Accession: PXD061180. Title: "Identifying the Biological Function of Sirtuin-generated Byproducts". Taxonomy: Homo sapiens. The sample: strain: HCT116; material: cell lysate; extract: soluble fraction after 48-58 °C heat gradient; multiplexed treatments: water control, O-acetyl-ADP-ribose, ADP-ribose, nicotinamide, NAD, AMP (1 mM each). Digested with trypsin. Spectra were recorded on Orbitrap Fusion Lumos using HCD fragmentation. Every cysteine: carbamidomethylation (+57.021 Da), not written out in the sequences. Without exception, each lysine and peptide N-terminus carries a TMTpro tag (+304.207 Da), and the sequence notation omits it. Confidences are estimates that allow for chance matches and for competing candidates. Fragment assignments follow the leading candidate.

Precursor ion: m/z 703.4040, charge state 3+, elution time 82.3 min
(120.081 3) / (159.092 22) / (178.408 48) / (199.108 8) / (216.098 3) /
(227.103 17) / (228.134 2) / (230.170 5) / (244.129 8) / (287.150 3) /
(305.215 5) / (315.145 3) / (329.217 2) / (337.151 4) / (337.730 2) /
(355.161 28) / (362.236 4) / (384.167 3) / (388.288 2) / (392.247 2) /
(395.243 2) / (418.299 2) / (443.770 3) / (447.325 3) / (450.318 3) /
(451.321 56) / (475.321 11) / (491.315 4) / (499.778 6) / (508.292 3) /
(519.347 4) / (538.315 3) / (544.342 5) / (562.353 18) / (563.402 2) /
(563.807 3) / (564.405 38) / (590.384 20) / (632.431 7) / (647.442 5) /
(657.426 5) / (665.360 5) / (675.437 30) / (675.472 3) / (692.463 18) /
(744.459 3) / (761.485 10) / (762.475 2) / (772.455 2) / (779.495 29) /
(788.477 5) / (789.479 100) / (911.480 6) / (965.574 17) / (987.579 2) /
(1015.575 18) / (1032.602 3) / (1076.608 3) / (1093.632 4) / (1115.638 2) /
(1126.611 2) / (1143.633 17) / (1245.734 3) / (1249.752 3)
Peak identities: 159.092 -> imm W, 199.108 -> PE-CO internal, 216.098 -> SQ internal, 227.103 -> PE internal, 228.134 -> LN internal, 287.150 -> QW-CO internal, 305.215 -> whole tag, 315.145 -> QW internal, 337.151 -> PEQ-H2O internal, 355.161 -> PEQ internal, 362.236 -> b1, 447.325 -> a2, 451.321 -> y1, 475.321 -> b2, 538.315 -> y6-H2O 2+, 544.342 -> b3-H2O, 562.353 -> b3, 564.405 -> y2, 647.442 -> a4, 657.426 -> b4-H2O, 675.437 -> b4, 692.463 -> y3, 761.485 -> y4-H2O, 762.475 -> y4-NH3, 772.455 -> b5-NH3, 779.495 -> y4, 789.479 -> b5, 965.574 -> y5, 987.579 -> a7, 1015.575 -> b7, 1076.608 -> y6-NH3, 1093.632 -> y6, 1115.638 -> a8, 1126.611 -> b8-NH3, 1143.633 -> b8
Proposed peptide: GISLNPEQWSQLK [almost certain]
Molecular formula: C83[13C]14H156N20[15N]4O27 | Monoisotopic mass: 2107.1923 Da | Precursor error: -1.0 ppm | Explained intensity: 75% | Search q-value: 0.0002 | Source protein: Activated RNA polymerase II transcriptional coactivator p15 (SUB1, P53999) | Position in protein: 102-114 | Species: Homo sapiens